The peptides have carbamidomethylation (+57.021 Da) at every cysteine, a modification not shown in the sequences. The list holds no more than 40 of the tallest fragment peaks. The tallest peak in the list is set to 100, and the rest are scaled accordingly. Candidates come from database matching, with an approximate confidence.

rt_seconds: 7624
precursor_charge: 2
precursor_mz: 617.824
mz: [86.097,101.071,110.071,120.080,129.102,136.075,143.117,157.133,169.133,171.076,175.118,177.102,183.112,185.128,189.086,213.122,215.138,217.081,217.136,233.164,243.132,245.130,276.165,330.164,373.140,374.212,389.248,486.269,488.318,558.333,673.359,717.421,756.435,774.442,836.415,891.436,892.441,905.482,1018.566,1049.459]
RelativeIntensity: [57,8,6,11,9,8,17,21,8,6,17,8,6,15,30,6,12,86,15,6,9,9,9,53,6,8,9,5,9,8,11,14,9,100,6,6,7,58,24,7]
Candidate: SELMGTQVITR
Certainty: 0.99
Other possibilities: none close
Mods: none | Formula: C51H91N15O18S | Calculated monoisotopic mass: 1233.6387 Da | Intensity explained: 73% | Backbone bonds with an ion: 8 of 10 | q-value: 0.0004 | Neutral mass: 1233.633 Da
Marked peaks: {"y7": 774.442, "b2": 217.081, "y8": 905.482, "imm(L/I)": 86.097, "b3": 330.164, "a2": 189.086, "y9": 1018.566, "y1": 175.118, "internal-LM-CO": 217.136, "y6": 717.421, "internal-IT": 215.138, "y4": 488.318, "y2": 276.165, "internal-EL": 243.132, "y3": 389.248, "y7-H2O": 756.435, "internal-LM": 245.130, "imm(Q)": 101.071}

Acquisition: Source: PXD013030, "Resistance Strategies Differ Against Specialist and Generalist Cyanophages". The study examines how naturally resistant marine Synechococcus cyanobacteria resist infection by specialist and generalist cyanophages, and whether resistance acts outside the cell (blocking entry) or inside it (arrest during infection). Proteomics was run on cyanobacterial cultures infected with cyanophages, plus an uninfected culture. Proteins were proteolysed with trypsin. The mass spectrometer used was Q Exactive, with HCD as the fragmentation method.